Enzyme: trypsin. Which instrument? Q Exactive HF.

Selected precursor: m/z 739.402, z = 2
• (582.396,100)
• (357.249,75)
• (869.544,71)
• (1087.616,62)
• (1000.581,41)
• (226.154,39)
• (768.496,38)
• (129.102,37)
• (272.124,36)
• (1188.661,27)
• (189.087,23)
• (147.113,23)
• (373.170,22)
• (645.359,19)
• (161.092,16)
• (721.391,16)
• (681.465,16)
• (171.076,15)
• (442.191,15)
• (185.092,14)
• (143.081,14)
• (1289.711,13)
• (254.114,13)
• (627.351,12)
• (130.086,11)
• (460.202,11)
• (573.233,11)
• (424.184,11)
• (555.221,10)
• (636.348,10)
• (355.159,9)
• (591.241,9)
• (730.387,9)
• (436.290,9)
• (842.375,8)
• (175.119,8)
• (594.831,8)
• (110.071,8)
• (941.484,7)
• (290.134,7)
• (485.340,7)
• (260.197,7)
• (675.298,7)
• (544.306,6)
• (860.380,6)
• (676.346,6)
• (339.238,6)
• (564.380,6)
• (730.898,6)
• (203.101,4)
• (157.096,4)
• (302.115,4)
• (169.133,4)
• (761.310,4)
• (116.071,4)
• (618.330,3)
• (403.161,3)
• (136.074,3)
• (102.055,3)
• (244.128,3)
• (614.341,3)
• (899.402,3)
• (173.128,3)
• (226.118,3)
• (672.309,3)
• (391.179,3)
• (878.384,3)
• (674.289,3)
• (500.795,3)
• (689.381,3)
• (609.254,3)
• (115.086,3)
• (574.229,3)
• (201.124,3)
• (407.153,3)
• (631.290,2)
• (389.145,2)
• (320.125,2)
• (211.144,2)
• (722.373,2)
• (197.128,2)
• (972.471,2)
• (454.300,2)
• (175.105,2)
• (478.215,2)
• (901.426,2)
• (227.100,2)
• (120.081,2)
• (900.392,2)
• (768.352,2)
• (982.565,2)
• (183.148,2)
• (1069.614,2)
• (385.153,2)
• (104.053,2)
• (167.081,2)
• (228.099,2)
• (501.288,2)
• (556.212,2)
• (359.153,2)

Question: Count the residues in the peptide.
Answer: Peptide length = 14 residues.

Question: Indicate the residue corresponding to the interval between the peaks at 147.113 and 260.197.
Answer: That is a gap of 113.084, so it matches leucine or isoleucine (L/I) (residue mass 113.084).

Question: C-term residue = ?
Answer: Lysine [K].

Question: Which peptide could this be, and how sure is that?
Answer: TSTTSMTSVPKPLK
Match probability: 99%
Competing matches: nothing close

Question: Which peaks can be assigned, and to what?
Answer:
147.113  y(1)
260.197  y(2)
357.249  y(3)
485.340  y(4)
582.396  y(5)
681.465  y(6)
768.496  y(7)
869.544  y(8)
1000.581  y(9)
500.795  y(9)^2+
1087.616  y(10)
544.306  y(10)^2+
1188.661  y(11)
594.831  y(11)^2+
1289.711  y(12)
645.359  y(12)^2+
189.087  b(2)
290.134  b(3)
391.179  b(4)
478.215  b(5)
609.254  b(6)
129.102  y(1)-H2O
130.086  y(1)-NH3
339.238  y(3)-H2O
982.565  y(9)-H2O
1069.614  y(10)-H2O
636.348  y(12)-H2O^2+
171.076  b(2)-H2O
272.124  b(3)-H2O
373.170  b(4)-H2O
460.202  b(5)-H2O
591.241  b(6)-H2O
878.384  b(9)-H2O
161.092  a(2)
730.387  p-H2O^2+
169.133  VP-CO internal
183.148  PL-CO internal
185.092  TT-H2O internal
197.128  VP internal
203.101  TT internal
211.144  PL internal
226.154  PK internal
302.115  TSM-H2O internal
320.125  TSM internal
436.290  PKPL internal
104.053  Imm-M

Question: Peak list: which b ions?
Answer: b2, b3, b4, b5 and b6.

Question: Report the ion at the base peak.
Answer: m/z 582.396 is identified as y(5), representing the last 5 residues (PKPLK), charge 1+.

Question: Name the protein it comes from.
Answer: 26S proteasome non-ATPase regulatory subunit 2 (100121377, A0A7M7GEY0), residues 66 to 79.

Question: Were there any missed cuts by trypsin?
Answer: No missed cleavages.